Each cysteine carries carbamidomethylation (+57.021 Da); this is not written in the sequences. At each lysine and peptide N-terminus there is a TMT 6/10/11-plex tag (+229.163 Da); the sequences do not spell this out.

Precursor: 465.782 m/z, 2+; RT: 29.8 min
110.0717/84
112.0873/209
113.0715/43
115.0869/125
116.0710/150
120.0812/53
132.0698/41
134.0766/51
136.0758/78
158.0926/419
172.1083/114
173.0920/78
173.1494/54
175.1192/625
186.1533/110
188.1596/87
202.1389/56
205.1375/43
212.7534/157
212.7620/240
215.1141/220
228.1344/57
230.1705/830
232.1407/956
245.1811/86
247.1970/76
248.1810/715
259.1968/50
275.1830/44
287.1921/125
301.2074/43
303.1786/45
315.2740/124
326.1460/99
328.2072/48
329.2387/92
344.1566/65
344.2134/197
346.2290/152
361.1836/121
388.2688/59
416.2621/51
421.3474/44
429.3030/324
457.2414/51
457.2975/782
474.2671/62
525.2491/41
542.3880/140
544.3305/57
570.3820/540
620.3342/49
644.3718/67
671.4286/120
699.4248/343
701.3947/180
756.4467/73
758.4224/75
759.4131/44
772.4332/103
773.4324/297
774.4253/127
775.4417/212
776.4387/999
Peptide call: GGLLEGR [secure, 99%]
Mods: only the fixed ones; Elemental formula: C37[13C]4H72N11[15N]O12; Calculated monoisotopic mass: 929.5497 Da; Share of listed intensity explained: 54%; Source protein: Large ribosomal subunit protein uL10 (rplJ, Q31QK5); Position in protein: 111-117; Species: Synechococcus elongatus; Measured neutral mass: 929.549 Da
Matched peaks: 112.09 = R-NH3 immonium, 158.09 = y1-NH3+, 175.12 = y1+, 215.11 = y2-NH3+, 230.17 = tag ion, 232.14 = y2+, 259.20 = a1+, 287.19 = b1+, 344.16 = y3-NH3+, 344.21 = b2+, 361.18 = y3+, 429.30 = a3+, 457.24 = y4-NH3+, 457.30 = b3+, 474.27 = y4+, 542.39 = a4+, 570.38 = b4+, 644.37 = y6+, 671.43 = a5+, 699.42 = b5+, 756.45 = b6+

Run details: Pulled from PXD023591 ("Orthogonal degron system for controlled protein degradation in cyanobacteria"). Source species: Synechococcus elongatus PCC 7942 = FACHB-805. Sample details: strain: PCC 7942; method: TMT labelling, nanoLC-MS/MS Q Exactive HF-X, HCD DDA; mixed conditions: uninduced, 2 h induced, 4 h induced degron system (3 replicates each). The proteins had been digested by trypsin.